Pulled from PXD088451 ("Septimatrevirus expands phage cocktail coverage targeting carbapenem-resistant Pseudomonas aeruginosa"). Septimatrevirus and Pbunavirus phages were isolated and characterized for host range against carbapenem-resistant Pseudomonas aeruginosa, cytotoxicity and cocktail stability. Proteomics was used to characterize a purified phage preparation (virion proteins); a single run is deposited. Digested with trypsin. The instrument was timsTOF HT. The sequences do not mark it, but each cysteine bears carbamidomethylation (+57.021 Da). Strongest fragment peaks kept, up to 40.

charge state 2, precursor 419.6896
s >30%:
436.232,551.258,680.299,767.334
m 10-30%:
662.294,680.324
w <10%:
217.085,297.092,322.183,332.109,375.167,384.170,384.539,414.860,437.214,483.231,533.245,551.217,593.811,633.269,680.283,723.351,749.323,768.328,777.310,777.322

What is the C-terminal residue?
R = arginine.

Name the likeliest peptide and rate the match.
1) ASEDGGFR 0.99

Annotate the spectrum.
| m/z | ion |
|---|---|
| 322.183 | y2 |
| 436.232 | y4 |
| 551.258 | y5 |
| 680.299 | y6 |
| 767.334 | y7 |
| 384.170 | y7^2 |
| 533.245 | y5-H2O |
| 662.294 | y6-H2O |
| 749.323 | y7-H2O |
| 375.167 | y7-H2O^2 |
| 332.109 | int(SED) |

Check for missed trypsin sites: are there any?
No.

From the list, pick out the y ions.
y2, y4, y5, y6 and y7.

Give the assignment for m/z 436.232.
m/z 436.232 is assigned as y4, that is, the last 4 residues (GGFR), charge 1+.